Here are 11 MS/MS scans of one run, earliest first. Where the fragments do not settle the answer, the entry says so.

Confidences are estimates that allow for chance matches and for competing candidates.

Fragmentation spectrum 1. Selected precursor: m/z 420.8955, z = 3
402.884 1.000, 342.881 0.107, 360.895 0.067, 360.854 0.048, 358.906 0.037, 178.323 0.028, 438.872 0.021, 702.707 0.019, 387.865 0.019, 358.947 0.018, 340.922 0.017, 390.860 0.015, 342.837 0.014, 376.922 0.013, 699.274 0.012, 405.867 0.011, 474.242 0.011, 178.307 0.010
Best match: unassigned

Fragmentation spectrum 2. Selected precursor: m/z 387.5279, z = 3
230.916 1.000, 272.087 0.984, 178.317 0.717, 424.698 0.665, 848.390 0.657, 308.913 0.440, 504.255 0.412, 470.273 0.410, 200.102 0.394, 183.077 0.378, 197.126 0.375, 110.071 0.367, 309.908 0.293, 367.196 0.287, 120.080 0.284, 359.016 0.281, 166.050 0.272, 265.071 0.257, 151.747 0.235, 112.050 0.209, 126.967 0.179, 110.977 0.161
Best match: no peptide assigned

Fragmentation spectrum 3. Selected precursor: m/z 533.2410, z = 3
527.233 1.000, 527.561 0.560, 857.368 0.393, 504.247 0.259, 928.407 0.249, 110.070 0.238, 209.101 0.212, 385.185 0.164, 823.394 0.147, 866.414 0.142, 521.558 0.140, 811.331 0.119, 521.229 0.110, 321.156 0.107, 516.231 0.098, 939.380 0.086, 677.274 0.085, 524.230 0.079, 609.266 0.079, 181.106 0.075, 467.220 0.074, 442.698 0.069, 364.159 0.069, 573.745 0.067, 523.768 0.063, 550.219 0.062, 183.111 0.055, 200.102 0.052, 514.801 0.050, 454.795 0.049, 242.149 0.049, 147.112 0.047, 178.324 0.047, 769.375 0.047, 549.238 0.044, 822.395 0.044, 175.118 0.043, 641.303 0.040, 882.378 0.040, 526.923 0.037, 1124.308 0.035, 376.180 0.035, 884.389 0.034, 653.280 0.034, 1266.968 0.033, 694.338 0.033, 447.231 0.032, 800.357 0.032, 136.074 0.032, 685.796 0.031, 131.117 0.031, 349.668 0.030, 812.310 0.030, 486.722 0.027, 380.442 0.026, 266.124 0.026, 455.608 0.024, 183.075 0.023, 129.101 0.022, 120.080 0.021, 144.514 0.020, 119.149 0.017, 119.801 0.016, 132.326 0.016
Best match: not identified

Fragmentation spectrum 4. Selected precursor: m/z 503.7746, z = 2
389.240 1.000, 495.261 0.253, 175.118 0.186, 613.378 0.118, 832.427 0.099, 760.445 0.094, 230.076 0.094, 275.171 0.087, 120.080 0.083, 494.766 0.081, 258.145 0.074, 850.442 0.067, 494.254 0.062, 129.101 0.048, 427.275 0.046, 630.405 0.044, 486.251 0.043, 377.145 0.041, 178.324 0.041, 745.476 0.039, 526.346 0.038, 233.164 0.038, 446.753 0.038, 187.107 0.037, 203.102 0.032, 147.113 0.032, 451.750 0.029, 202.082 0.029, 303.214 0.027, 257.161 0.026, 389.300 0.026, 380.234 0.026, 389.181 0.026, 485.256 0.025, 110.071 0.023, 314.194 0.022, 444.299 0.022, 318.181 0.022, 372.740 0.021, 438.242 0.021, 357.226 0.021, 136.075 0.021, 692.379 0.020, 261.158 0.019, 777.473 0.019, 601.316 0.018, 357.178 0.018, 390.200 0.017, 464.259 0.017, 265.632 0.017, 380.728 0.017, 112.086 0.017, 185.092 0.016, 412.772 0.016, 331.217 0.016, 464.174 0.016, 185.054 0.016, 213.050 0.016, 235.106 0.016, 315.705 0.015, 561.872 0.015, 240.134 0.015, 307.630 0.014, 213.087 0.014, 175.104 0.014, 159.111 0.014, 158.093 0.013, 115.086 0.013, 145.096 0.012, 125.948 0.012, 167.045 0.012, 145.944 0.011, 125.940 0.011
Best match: NDFSVLRR
Confidence in the match: high
Peak annotations:
y_1	175.118
y_2	331.217
y_3	444.299
y_5	630.405
y_5²⁺	315.705
y_6	777.473
y_6²⁺	389.240
y_7²⁺	446.753
b_2	230.076
b_3	377.145
b_4	464.174
b_7	832.427
y_1-NH3	158.093
y_2-NH3	314.194
y_3-NH3	427.275
y_4-NH3	526.346
y_5-NH3	613.378
y_6-NH3	760.445
y_6-H2O²⁺	380.234
y_6-NH3²⁺	380.728
y_7-NH3²⁺	438.242
b_2-NH3	213.050
a_2	202.082
parent-H2O²⁺	494.766
parent-NH3²⁺	495.261
internal SV-CO	159.111
internal SV	187.107
internal FS	235.106
imm. R-NH3	112.086
imm. F	120.080

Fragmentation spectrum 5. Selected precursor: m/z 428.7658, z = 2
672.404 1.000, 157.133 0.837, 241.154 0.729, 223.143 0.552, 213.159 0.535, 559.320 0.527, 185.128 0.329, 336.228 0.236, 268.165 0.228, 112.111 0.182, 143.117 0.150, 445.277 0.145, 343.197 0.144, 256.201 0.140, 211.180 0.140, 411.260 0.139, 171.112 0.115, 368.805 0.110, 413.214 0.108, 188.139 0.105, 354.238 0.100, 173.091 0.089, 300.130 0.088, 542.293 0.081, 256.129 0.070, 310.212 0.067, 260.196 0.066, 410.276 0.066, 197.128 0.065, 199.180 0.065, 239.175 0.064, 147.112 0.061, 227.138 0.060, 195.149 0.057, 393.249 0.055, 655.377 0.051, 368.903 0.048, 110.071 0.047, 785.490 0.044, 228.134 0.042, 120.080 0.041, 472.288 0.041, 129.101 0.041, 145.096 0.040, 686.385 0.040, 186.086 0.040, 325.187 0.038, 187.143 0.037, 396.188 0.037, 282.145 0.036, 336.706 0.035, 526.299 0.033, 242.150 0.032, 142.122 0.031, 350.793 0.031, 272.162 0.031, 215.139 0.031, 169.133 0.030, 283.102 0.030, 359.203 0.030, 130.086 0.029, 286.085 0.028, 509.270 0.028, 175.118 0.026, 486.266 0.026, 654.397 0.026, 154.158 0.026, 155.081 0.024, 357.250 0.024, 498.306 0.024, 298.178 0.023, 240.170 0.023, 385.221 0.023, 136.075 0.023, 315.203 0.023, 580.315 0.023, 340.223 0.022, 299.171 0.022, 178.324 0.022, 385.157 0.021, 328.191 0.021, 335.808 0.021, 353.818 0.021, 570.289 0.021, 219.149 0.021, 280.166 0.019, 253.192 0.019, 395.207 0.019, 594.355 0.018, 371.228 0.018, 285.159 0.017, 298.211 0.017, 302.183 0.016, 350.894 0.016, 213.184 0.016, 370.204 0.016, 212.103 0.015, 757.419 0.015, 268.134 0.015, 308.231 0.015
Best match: ALLNGQIK
Confidence in the match: moderate
Peak annotations:
y_1	147.112
y_2	260.196
y_4	445.277
y_4²⁺	223.143
y_5	559.320
y_5²⁺	280.166
y_6	672.404
y_6²⁺	336.706
y_7	785.490
y_7²⁺	393.249
b_2	185.128
b_3	298.211
y_1-H2O	129.101
y_1-NH3	130.086
y_3-NH3	371.228
y_5-NH3	542.293
y_6-NH3	655.377
y_6-NH3²⁺	328.191
b_6-NH3	580.315
a_2	157.133
internal GQ	186.086
internal LN	228.134
internal QI	242.150
internal GQI	299.171
internal NGQ	300.130
internal LNGQ	413.214

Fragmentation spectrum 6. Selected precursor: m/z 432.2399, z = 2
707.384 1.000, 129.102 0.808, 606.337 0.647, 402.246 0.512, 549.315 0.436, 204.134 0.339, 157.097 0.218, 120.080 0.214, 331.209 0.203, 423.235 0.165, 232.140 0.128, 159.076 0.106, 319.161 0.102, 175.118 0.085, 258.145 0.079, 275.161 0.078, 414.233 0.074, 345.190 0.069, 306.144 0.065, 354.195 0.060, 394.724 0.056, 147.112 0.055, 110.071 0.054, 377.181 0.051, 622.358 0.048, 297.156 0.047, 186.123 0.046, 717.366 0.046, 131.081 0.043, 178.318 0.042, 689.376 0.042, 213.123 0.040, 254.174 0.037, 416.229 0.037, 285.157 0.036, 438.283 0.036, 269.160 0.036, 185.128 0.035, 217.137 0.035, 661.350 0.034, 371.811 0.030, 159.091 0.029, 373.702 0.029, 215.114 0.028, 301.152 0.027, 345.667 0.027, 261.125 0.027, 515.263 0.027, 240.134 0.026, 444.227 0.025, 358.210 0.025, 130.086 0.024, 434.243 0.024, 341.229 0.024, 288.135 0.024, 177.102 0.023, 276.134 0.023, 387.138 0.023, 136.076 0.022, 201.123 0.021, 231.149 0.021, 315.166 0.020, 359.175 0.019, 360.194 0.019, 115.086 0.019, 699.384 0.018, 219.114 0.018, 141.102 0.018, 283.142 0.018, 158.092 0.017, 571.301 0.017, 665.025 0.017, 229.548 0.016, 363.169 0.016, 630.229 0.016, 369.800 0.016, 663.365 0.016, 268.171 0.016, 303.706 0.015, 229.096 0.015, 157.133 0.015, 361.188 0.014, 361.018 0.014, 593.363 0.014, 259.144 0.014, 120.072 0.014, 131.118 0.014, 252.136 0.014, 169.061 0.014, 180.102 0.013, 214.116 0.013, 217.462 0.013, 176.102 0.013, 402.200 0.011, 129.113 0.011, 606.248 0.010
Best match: GVTGFAVGR
Confidence in the match: very high
Peak annotations:
y_1	175.118
y_2	232.140
y_3	331.209
y_4	402.246
y_5	549.315
y_5²⁺	275.161
y_6	606.337
y_7	707.384
y_7²⁺	354.195
b_2	157.097
b_3	258.145
b_4	315.166
y_1-NH3	158.092
y_2-NH3	215.114
y_7-H2O	689.376
y_7-H2O²⁺	345.190
y_8-H2O²⁺	394.724
b_3-H2O	240.134
b_4-H2O	297.156
b_5-H2O	444.227
b_6-H2O	515.263
a_2	129.102
parent-H2O²⁺	423.235
internal TG-CO	131.081
internal TG	159.076
internal VT	201.123
internal FA	219.114
internal GFA	276.134
internal TGF-H2O	288.135
internal TGF	306.144
internal TGFA	377.181
imm. F	120.080
imm. R	129.113

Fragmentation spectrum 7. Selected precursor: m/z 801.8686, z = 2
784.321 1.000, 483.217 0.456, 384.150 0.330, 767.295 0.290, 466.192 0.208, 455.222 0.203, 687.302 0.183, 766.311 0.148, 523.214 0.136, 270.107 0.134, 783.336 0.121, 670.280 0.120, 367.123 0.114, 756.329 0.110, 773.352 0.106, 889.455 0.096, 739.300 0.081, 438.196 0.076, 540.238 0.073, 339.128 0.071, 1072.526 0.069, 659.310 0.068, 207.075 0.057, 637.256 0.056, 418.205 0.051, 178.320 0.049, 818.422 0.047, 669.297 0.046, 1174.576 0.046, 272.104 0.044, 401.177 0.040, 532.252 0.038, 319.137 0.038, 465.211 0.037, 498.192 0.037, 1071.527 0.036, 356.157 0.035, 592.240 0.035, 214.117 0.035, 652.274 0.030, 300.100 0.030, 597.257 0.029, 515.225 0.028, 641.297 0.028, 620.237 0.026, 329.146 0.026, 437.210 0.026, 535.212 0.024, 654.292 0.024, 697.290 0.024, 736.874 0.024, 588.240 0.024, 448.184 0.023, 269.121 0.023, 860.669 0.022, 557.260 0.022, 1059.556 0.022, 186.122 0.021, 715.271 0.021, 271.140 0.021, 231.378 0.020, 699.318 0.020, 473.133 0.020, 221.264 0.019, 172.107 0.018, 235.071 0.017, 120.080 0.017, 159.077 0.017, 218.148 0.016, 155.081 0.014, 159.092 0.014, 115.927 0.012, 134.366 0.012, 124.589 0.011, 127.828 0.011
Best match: AC[Nethylmaleimide]EDGLAAATVEEAK
Confidence in the match: moderate
Peak annotations:
y_2	218.148
y_8	818.422
y_9	889.455
y_11	1059.556
y_12	1174.576
b_2	300.100
y_6-NH3	659.310
b_7-H2O	767.295
a_2	272.104

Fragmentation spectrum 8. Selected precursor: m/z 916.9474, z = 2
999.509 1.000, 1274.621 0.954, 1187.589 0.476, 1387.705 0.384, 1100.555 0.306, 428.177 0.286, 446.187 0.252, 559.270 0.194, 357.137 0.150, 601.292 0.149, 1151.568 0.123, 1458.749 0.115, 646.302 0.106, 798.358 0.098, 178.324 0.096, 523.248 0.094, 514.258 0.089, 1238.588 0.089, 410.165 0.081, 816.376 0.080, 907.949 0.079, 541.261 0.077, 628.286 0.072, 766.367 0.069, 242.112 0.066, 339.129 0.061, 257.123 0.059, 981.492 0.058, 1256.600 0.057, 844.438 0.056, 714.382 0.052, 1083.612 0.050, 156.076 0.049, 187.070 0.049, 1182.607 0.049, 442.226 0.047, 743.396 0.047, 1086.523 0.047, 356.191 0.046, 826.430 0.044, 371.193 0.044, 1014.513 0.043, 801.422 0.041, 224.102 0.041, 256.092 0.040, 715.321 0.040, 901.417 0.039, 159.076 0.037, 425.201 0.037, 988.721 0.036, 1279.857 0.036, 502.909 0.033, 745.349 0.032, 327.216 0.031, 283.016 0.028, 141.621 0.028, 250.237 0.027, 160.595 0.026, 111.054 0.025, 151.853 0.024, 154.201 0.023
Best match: none found

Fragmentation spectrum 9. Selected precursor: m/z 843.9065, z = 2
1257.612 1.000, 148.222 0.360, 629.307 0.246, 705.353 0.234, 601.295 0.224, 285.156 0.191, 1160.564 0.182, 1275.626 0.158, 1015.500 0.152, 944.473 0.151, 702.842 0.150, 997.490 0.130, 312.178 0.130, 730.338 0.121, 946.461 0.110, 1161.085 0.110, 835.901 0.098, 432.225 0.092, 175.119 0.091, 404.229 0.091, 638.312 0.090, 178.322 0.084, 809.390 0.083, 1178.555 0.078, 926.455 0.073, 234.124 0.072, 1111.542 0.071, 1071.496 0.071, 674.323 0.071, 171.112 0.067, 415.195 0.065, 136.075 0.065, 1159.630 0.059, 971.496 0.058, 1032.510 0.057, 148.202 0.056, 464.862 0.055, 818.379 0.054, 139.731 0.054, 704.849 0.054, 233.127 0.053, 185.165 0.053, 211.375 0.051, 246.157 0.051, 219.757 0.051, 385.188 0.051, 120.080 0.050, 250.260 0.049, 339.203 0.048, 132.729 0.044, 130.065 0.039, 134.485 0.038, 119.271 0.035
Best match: none found

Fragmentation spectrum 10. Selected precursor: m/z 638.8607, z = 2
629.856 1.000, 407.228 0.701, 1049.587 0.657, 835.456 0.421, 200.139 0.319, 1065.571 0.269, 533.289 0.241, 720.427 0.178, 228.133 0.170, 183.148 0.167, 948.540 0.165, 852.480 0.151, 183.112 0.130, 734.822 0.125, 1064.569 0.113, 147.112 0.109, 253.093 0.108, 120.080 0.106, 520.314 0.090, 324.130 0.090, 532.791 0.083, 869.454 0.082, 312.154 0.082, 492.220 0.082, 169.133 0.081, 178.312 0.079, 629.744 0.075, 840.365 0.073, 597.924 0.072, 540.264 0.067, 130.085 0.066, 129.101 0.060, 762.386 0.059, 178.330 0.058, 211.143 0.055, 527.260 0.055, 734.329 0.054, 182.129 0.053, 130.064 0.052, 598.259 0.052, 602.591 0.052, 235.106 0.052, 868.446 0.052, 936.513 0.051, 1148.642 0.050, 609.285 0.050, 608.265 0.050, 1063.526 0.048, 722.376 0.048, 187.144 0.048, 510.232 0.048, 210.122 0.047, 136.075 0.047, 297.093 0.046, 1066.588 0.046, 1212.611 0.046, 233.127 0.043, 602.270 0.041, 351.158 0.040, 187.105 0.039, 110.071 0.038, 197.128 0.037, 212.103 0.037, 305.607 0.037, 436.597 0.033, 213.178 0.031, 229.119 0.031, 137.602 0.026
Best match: QVTLDSLLPYK
Confidence in the match: very high
Peak annotations:
y_1	147.112
y_3	407.228
y_4	520.314
y_6	720.427
y_7	835.456
y_8	948.540
y_9	1049.587
b_2	228.133
y_1-H2O	129.101
y_1-NH3	130.085
b_2-H2O	210.122
b_3-NH3	312.154
b_5-NH3	540.264
b_8-H2O	852.480
a_2	200.139
parent-H2O²⁺	629.856
internal LP-CO	183.148
internal LP	211.143
internal LD	229.119
imm. Y	136.075

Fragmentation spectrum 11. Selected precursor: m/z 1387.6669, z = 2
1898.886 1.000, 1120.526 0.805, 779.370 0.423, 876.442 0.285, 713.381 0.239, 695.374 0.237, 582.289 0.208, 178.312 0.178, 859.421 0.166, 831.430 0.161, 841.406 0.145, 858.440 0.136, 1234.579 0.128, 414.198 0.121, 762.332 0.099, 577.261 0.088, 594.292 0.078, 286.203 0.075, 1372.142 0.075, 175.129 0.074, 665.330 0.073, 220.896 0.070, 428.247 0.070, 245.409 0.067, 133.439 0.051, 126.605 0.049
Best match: SVLDANLYPPQAAEANPGTDSQFQQL
Confidence in the match: low
Peak annotations:
y_10	1120.526
y_11	1234.579
y_18	1898.886
b_7	713.381
b_8	876.442
b_6-H2O	582.289
b_7-H2O	695.374
b_8-H2O	858.440
b_8-NH3	859.421
internal LDAN	414.198

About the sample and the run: Species in the dataset: Yarrowia lipolytica and Rhodotorula toruloides. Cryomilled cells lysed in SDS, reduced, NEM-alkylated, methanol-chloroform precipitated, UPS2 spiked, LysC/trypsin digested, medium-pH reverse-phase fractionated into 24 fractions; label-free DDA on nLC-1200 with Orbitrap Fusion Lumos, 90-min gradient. Conditions of this sample: strain: IFO0880; material: cells; method: label-free data-dependent acquisition, Orbitrap Fusion Lumos. Peptides were produced with trypsin as the protease. Acquired with HCD fragmentation.